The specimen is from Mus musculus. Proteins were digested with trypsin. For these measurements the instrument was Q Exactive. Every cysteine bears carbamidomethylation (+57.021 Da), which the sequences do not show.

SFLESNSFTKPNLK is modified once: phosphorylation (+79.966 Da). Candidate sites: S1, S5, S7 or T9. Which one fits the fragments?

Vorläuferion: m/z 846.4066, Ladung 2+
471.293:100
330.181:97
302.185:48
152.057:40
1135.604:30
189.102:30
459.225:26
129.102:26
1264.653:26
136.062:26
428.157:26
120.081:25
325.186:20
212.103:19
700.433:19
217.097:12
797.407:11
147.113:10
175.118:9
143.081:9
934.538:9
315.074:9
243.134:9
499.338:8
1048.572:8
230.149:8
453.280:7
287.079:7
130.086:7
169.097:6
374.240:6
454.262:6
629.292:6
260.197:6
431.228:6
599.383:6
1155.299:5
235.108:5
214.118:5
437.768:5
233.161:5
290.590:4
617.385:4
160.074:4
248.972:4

S1 carries the modification: S[+79.9663]FLESNSFTKPNLK. What is seen for b3 at 428.157, y10 at 1135.604 and y11 at 1264.653 fits S1 and does not fit S5. The modification must be on S1, not on S7, to fit b3 at 428.157, y10 at 1135.604 and y11 at 1264.653. Judged by b3 at 428.157, y10 at 1135.604 and y11 at 1264.653, the fit is to S1 and not to T9.

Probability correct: 99%
Peaks accounted for:
| m/z | ion |
|---|---|
| 120.081 | immonium F |
| 129.102 | y1-H2O |
| 130.086 | y1-NH3 |
| 147.113 | y1 |
| 212.103 | internal PN |
| 217.097 | b2-H3PO4 |
| 230.149 | internal TK |
| 235.108 | internal SF |
| 243.134 | internal LE |
| 260.197 | y2 |
| 287.079 | a2 |
| 315.074 | b2 |
| 325.186 | internal PNL |
| 330.181 | b3-H3PO4 |
| 374.240 | y3 |
| 428.157 | b3 |
| 453.280 | y4-H2O |
| 454.262 | y4-NH3 |
| 459.225 | b4-H3PO4 |
| 471.293 | y4 |
| 599.383 | y5 |
| 700.433 | y6 |
| 797.407 | precursor-H3PO4++ |
| 934.538 | y8 |
| 1048.572 | y9 |
| 1135.604 | y10 |
| 1264.653 | y11 |